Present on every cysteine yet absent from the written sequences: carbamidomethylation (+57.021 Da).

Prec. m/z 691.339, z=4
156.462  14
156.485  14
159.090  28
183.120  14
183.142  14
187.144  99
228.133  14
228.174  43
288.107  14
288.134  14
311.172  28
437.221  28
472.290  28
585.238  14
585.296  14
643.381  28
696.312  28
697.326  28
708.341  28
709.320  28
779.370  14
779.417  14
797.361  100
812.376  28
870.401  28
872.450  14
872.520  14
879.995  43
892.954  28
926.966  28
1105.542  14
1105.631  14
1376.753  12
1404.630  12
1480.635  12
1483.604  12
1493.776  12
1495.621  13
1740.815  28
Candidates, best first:
  VKPGYDFESKLDSEGSILTCVFDR	90%
Chemical formula: C122H188N30O41S
Theoretical neutral mass: 2761.3269 Da
Intensity explained: 29%
Backbone bonds with an ion: 6 of 23
Observed mass: 2761.327 Da
Ion assignments: b(2)+ 228.174, y(3)+ 437.221, y(5)+ 696.312, y(6)-H2O+ 779.370, y(6)+ 797.361, b(16)++ 870.401, b(17)++ 926.966, b(20)-NH3++ 1105.542

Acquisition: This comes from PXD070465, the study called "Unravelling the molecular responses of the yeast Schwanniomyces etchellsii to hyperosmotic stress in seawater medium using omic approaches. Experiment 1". Conditions of this sample: organism: Schwanniomyces etchellsii; strain: CECT 11406; material: yeast cells. Proteins were proteolysed with trypsin. Acquisition was done on TripleTOF 6600+.